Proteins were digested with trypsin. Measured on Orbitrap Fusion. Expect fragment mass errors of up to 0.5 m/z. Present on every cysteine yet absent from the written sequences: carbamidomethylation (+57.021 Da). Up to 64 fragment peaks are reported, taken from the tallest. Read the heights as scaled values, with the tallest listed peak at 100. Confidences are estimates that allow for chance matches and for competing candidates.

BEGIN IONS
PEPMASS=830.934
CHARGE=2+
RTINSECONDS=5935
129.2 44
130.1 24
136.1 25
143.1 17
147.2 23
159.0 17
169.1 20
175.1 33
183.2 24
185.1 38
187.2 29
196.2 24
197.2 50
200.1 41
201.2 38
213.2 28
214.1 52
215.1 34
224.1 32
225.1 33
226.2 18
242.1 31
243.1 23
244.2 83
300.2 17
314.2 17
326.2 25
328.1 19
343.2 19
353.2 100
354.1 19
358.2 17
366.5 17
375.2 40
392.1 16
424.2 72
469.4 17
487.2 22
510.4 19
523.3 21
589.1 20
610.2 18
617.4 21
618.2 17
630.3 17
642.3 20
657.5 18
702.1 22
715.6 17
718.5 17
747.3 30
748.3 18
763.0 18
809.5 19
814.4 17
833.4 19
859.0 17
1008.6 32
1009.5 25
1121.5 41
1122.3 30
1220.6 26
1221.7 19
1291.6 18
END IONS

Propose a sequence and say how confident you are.
QLQAVLFDELEMPK
Probability: 0.99

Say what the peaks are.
{"129.2": "y(1)-H2O", "147.2": "y(1)", "214.1": "a(2)", "224.1": "b(2)-H2O", "225.1": "b(2)-NH3", "242.1": "b(2)", "244.2": "y(2)", "353.2": "b(3)-NH3", "354.1": "b(3)-NH3 13C", "358.2": "y(3)-NH3", "375.2": "y(3)", "424.2": "b(4)-NH3", "487.2": "y(4)-NH3", "523.3": "b(5)-NH3", "617.4": "y(5)", "1008.6": "y(8)", "1009.5": "y(8) 13C", "1121.5": "y(9)", "1122.3": "y(9) 13C", "1220.6": "y(10)", "1221.7": "y(10) 13C", "1291.6": "y(11)"}

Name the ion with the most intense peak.
m/z 353.2 = b(3)-NH3; the first 3 residues (QLQ), charge 1+ after loss of ammonia.

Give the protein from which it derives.
DNA polymerase I (polA, I7G3P9), residues 564 to 577.

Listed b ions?
b2.